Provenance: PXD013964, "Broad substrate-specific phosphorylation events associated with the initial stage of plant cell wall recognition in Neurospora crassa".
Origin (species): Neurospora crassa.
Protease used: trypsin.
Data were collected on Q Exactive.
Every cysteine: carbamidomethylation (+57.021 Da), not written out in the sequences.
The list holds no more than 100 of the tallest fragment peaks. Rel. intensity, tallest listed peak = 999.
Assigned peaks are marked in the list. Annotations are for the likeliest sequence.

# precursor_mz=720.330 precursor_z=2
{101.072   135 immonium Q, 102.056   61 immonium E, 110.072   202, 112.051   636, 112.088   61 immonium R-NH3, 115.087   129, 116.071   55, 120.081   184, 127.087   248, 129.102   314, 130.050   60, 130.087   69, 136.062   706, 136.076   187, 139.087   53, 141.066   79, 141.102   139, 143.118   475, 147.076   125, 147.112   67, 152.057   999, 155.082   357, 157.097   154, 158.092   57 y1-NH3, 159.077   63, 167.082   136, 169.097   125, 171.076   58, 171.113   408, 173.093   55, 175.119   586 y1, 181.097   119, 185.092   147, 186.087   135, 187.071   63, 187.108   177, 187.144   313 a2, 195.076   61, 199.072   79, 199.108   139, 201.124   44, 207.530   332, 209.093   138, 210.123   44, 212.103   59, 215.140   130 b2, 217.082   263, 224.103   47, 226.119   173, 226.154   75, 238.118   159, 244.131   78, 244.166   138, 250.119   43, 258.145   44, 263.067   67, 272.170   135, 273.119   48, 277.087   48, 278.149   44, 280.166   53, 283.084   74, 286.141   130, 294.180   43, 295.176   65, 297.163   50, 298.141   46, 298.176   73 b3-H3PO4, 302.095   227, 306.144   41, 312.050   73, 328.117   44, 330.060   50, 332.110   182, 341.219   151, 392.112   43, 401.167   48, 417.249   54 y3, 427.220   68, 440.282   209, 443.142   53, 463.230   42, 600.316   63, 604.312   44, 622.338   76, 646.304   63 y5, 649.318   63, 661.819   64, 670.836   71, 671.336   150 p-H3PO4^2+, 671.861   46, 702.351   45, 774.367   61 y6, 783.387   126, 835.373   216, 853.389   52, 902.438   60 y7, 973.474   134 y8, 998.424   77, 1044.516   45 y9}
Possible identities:
- TLT[Phospho]AAQQNDLER | 0.85
Mods: phosphorylation on T3; Calculated monoisotopic mass: 1438.6453 Da; Matched intensity: 15%; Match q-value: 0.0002; Protein's organism: Neurospora crassa; Measured neutral mass: 1438.645 Da; Residues the ladder does not order: T1-L2, N8-D9, L10-E11